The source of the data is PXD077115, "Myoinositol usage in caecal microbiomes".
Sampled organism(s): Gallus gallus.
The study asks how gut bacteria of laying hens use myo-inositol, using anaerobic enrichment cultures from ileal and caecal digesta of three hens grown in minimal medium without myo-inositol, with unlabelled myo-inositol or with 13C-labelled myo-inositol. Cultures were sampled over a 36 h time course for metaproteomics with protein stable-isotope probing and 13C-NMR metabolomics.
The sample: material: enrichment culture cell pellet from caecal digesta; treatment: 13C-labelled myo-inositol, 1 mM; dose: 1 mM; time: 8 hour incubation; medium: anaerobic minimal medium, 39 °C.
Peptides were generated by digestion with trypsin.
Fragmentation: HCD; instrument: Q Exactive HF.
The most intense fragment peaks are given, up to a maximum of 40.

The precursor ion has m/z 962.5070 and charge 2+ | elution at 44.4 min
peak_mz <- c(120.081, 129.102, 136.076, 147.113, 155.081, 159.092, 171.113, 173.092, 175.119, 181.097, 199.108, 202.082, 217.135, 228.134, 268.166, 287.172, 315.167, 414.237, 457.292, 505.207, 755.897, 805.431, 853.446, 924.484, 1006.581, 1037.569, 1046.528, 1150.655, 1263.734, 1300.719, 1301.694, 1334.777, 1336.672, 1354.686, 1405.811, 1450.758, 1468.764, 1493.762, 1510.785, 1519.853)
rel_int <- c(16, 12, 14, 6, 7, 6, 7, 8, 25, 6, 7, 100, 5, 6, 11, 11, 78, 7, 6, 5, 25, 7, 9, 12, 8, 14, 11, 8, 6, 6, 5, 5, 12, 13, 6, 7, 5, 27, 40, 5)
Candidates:
1. SNIVPMFEAYITNLRR (90%)
Mods: none | Cleavages seen: 5 of 15 | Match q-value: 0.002
Peaks accounted for: [(120.081, "imm F"), (136.076, "imm Y"), (175.119, "y1"), (202.082, "b2"), (228.134, "internal NI"), (287.172, "a3"), (315.167, "b3"), (414.237, "b4"), (755.897, "y12^2+"), (805.431, "y13^2+"), (1006.581, "y8"), (1493.762, "y12-NH3"), (1510.785, "y12")]